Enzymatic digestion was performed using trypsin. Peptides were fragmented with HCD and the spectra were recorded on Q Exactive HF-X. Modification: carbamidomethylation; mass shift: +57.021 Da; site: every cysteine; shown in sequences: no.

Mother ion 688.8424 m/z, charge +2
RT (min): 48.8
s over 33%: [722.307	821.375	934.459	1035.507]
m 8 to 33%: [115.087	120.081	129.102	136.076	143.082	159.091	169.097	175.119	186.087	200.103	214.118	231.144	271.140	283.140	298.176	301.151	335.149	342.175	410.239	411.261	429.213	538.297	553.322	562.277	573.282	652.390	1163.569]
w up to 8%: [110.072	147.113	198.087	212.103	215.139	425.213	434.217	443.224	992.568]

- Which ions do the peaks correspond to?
  115.087 [a2], 143.082 [b2], 175.119 [y1], 200.103 [internal AQ], 214.118 [b3], 215.139 [internal TI], 271.140 [internal AAQ], 283.140 [internal AQT-H2O], 301.151 [internal AQT], 335.149 [y2], 342.175 [b4], 425.213 [b5-H2O], 434.217 [y3], 443.224 [b5], 538.297 [b6-H2O], 562.277 [y4], 573.282 [y9-H2O²⁺], 722.307 [y5], 821.375 [y6], 934.459 [y7], 1035.507 [y8], 1163.569 [y9]

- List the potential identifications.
  AAAQTIVCQVCR
Conf.: almost certain, 99%
Close rivals: nothing close

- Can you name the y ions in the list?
  y1, y2, y3, y4, y5, y6, y7, y8 and y9.

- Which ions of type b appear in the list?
  b2, b3, b4 and b5.

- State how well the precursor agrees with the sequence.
  +0.2 ppm, based on a calculated m/z of 688.8423.

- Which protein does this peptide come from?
  Zinc finger protein 706 (A0A0F7SSI4), residues 32 to 43.